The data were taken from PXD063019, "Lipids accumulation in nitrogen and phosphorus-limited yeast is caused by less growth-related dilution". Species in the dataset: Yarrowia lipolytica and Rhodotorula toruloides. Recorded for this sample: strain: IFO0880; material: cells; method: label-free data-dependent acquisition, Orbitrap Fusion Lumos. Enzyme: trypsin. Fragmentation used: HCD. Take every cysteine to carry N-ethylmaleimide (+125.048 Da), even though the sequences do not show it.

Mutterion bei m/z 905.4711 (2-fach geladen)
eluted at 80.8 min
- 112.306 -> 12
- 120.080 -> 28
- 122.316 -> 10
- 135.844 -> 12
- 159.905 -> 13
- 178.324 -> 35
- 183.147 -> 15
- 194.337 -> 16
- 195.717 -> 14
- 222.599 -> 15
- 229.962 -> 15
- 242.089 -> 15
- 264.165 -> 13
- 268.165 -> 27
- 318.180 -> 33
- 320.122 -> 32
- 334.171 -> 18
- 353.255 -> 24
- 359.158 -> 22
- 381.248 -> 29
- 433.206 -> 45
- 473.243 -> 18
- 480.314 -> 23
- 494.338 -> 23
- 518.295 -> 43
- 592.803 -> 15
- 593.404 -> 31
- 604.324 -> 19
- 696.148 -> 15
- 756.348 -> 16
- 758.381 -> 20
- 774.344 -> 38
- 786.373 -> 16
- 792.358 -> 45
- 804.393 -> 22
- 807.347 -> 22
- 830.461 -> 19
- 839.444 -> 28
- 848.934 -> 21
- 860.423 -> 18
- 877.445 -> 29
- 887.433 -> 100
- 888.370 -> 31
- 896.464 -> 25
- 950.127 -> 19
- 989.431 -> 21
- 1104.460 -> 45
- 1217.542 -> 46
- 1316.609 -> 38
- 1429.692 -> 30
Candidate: LPGLLVIDTPGHESFTN
Assignment confidence: 0.99
Other candidates: -
Modifications: none | Formula: C82H128N20O26 | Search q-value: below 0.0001 | Measured neutral mass: 1808.928 Da | Peptide ends: one end was not made by the enzyme | Order not shown by the fragments: P2-G3, T9-T16
Assigned peaks:
120.080 immonium F
183.147 a2
268.165 b3
353.255 a4
381.248 b4
480.314 int. PGLLV
494.338 b5
593.404 b6
839.444 b16^2+
848.934 y16^2+
896.464 parent-18^2+
989.431 y9
1104.460 y10
1217.542 y11
1316.609 y12
1429.692 y13